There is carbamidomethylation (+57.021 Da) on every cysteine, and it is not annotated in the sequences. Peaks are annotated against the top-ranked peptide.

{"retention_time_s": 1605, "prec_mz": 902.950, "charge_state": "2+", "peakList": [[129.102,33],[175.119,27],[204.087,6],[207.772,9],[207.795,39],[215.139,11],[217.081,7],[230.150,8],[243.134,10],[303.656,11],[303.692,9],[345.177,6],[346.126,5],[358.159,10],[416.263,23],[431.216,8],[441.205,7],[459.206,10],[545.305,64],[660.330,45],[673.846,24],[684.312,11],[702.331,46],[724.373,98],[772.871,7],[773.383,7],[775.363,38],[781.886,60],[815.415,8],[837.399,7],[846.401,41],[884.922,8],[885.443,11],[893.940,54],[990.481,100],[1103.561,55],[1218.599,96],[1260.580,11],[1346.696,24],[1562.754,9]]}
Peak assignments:
* 175.119 = y1 +R
* 416.263 = y4 +GAL
* 545.305 = y5 +E
* 660.330 = y6 +D
* 775.363 = y7 +D
* 990.481 = y9 +SK
* 1103.561 = y10 +L
* 1218.599 = y11 +D
* 1346.696 = y12 +K
* 673.846 = y12²⁺
* 724.373 = y13²⁺ +T
* 1562.754 = y14 +D
* 781.886 = y14²⁺
* 846.401 = y15²⁺ +E
* 243.134 = b2 +IE
* 358.159 = b3 +D
* 459.206 = b4 +T
* 702.331 = b6 +KD
* 815.415 = b7 +L
* 1260.580 = b11
* 885.443 = y8-H2O
* 772.871 = y14-H2O²⁺
* 773.383 = y14-NH3²⁺
* 837.399 = y15-H2O²⁺
* 441.205 = b4-H2O
* 684.312 = b6-H2O
* 215.139 = a2
* 431.216 = a4
* 893.940 = p-H2O²⁺
* 217.081 = int(DT)
* 230.150 = int(TK)
* 345.177 = int(DTK)
* 346.126 = int(EDT)
Interpretation: IEDTKDLSKDDEGALR
Estimated probability: 99%
Close rivals: -
Molecular formula: C74H125N21O31; Theoretical neutral mass: 1803.8850 Da; Share of listed intensity explained: 89%; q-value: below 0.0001; Residues whose order the peaks leave open: S8-K9, G13-L15

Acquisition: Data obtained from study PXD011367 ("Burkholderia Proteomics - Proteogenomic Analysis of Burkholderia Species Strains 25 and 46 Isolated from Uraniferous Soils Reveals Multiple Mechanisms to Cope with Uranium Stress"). This one is from Burkholderia sp. H5.7(2011). Sample conditions: strain: SRS-46; genome: SAMN08567954; material: cells; treatment: uranyl nitrate; dose: 1000 µM uranium; time: 1 day; medium: 4 M medium with 0.04% yeast extract. Digestion was done with trypsin. Instrument | Q Exactive.